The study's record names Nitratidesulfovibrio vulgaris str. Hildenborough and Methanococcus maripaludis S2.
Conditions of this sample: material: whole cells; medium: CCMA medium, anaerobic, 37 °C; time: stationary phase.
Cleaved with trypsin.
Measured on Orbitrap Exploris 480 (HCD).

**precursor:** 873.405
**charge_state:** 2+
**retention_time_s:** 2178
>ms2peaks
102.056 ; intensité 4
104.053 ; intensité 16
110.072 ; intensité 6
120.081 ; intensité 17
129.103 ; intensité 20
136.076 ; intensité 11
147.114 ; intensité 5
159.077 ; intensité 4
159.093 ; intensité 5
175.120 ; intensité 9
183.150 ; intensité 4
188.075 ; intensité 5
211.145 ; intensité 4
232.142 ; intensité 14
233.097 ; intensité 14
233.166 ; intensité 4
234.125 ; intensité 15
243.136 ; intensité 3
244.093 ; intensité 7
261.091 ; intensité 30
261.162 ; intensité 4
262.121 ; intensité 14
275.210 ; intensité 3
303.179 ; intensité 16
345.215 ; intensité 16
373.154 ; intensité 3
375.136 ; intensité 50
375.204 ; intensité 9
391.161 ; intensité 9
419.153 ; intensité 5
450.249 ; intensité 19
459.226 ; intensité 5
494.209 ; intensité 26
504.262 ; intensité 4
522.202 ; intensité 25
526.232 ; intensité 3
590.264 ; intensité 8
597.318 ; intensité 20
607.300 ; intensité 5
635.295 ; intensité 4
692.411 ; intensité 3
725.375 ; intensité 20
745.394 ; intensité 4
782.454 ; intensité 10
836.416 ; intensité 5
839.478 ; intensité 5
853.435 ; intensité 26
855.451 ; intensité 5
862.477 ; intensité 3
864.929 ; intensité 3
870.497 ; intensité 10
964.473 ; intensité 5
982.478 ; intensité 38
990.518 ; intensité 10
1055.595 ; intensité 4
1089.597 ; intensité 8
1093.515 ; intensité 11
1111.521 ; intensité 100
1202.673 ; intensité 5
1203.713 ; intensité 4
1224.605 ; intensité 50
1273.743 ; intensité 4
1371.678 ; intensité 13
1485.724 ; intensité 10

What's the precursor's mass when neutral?
(m/z − 1.00728) × 2 = 1744.795 Da.

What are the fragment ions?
[(175.120, "y1 +R"), (232.142, "y2 +G"), (303.179, "y3 +A"), (450.249, "y4 +F"), (597.318, "y5 +F"), (725.375, "y6 +Q"), (853.435, "y7 +Q"), (982.478, "y8 +E"), (1111.521, "y9 +E"), (1224.605, "y10 +I"), (1371.678, "y11 +F"), (1485.724, "y12 +N"), (261.091, "b2 +ME"), (375.136, "b3 +N"), (522.202, "b4 +F"), (635.295, "b5 +I"), (836.416, "y7-NH3"), (964.473, "y8-H2O"), (1093.515, "y9-H2O"), (233.097, "a2"), (494.209, "a4"), (233.166, "int. FI-CO"), (234.125, "int. NF-CO"), (243.136, "int. IE"), (244.093, "int. EN"), (261.162, "int. FI"), (262.121, "int. NF"), (373.154, "int. ENF-H2O"), (375.204, "int. NFI"), (391.161, "int. ENF"), (102.056, "E immonium"), (104.053, "M immonium"), (120.081, "F immonium")]

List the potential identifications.
MENFIEEQQFFAGR - secure

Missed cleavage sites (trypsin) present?
Zero.

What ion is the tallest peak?
The annotation at m/z 1111.521 is y9, which stands for the last 9 residues (EEQQFFAGR), charge 1+.

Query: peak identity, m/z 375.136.
m/z 375.136 is b3: the first 3 residues (MEN), charge 1+.

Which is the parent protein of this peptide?
Ferrous iron transport protein B (feoB, Q728N2, Nitratidesulfovibrio vulgaris), residues 190 to 203.